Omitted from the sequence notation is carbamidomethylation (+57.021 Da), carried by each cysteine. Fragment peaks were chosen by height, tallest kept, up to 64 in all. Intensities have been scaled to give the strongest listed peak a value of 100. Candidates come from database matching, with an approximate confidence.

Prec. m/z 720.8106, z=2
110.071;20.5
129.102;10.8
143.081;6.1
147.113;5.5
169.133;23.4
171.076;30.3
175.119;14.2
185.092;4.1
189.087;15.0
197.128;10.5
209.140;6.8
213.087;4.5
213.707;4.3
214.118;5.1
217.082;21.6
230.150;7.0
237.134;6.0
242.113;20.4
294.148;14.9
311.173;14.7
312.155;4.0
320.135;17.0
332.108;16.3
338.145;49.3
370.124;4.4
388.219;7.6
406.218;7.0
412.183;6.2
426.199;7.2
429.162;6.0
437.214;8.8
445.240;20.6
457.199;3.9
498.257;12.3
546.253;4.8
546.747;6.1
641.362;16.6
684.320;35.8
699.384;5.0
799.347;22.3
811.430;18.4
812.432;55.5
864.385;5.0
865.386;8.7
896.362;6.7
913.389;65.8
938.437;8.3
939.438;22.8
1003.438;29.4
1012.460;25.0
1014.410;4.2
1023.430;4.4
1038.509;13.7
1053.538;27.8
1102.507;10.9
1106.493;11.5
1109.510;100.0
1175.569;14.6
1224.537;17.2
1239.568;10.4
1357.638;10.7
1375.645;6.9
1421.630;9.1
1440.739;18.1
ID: SEDPVNDGEWHR
Confidence: secure, 99%
Modifications: none
Calculated mass: 1439.6066 Da
Matched intensity: 41%
Cleavages seen: 8 of 11
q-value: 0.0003
Observed mass: 1439.607 Da
What each peak is: 1109.51 y9, 913.39 y7, 684.32 y5, 1012.46 y8, 799.35 y6, 217.08 b2, 110.07 imm. H, 1224.54 y10, 332.11 b3, 189.09 a2, 311.17 PVN internal, 175.12 y1, 498.26 y3, 426.20 DPVN internal, 896.36 y7-17, 546.75 y9-17(2+), 429.16 b4, 546.25 y9-18(2+), 312.16 DPV internal, 457.20 y7(2+)

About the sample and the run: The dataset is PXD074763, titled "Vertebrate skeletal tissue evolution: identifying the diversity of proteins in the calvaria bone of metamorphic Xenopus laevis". The sample was obtained from Xenopus laevis. Sample details: material: calvaria bone (frontoparietal); time: stage NF60 (metamorphic tadpole). Proteolytic enzyme: trypsin. The mass spectrometer was Q Exactive HF-X. These are deconvoluted peaks, so an ion of higher charge, the precursor included, can appear at its 1+ m/z.